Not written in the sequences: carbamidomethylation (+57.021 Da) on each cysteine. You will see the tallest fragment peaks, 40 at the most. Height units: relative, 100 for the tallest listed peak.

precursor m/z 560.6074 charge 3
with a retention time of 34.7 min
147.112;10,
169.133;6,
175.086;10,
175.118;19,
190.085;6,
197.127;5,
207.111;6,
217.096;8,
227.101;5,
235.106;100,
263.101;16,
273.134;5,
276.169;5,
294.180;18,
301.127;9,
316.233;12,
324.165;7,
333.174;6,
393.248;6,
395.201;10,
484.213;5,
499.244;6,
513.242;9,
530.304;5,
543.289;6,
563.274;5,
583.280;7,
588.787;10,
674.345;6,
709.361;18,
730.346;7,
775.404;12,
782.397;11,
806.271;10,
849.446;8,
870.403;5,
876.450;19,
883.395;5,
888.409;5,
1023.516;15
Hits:
1. DFAGIH(ox)FTGSTHVFK 0.90
Theoretical neutral mass: 1678.8104 Da; Explained intensity: 61%; Backbone bonds with an ion: 9 of 14; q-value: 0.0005; Protein match: L-glutamate gamma-semialdehyde dehydrogenase (Fjoh_1753, A5FJ30); Residues: 257-271; Protein's organism: Flavobacterium johnsoniae; Observed mass: 1678.800 Da; Residues the ladder does not order: D1-F2, A3-I5, G9-T11
Ions assigned:
147.112	y1
197.127	y3²⁺
235.106	a2
263.101	b2
273.134	internal H(ox)F-CO
276.169	y2-H2O
294.180	y2
301.127	internal H(ox)F
324.165	internal GIH(ox)
393.248	y3
395.201	internal AGIH(ox)
530.304	y4
588.787	y10²⁺
709.361	y13²⁺
775.404	y7
876.450	y8
1023.516	y9

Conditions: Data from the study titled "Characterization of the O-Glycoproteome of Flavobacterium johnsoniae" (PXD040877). The sample analysed here came from Flavobacterium johnsoniae UW101. Sample conditions: strain: UW101; material: soluble fraction; extract: SDS-PAGE gel bands, trypsin digest. Proteolysis was carried out with trypsin. Recorded on Orbitrap Fusion Lumos.